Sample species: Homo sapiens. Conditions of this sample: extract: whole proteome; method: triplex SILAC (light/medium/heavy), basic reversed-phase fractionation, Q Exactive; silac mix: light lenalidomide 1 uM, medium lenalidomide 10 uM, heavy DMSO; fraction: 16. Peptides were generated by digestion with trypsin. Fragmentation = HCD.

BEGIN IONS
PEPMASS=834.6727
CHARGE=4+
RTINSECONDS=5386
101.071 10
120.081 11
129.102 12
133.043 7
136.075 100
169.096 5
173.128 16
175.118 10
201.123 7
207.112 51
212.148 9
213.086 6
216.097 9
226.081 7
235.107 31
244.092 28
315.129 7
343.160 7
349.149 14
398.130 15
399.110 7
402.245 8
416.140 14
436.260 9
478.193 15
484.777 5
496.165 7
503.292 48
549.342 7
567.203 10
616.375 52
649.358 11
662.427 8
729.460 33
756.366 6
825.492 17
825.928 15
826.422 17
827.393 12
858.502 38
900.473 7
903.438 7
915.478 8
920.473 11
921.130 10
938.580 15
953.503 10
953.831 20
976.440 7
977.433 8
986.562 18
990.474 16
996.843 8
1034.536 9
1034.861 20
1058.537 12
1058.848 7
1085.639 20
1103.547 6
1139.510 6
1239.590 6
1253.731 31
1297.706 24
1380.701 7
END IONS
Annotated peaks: 175.118 = y1 +R; 402.245 = y3 +QV; 503.292 = y4 +T; 616.375 = y5 +I; 729.460 = y6 +L; 858.502 = y7 +E; 986.562 = y8 +Q; 1297.706 = y11 +PDV; 649.358 = y11++; 920.473 = y25+++; 953.503 = y26+++ +V; 1034.536 = y28+++ +NE; 235.107 = b2 +YA; 349.149 = b3 +N; 478.193 = b4 +E; 1239.590 = b23++; 484.777 = y8-H2O++; 207.112 = a2; 173.128 = int(SL-CO); 201.123 = int(SL); 213.086 = int(PD); 216.097 = int(NE-CO); 226.081 = int(NE-H2O); 244.092 = int(NE); 315.129 = int(ANE); 343.160 = int(NEV); 101.071 = imm(Q); 120.081 = imm(F); 136.075 = imm(Y); 953.831 = y26+++ iso1
Top candidate: YANEVN(+0.98)SDAGAFKNSLKDLPDVQELITQVR
ID confidence: 0.45
Close rivals: YANEVNSDAGAFKN(+0.98)SLKDLPDVQELITQVR, probability 0.45
Positional isomers that this scan does not fully resolve.
From protein: Signal recognition particle subunit SRP68 (SRP68, Q9UHB9)
Residues: 492-521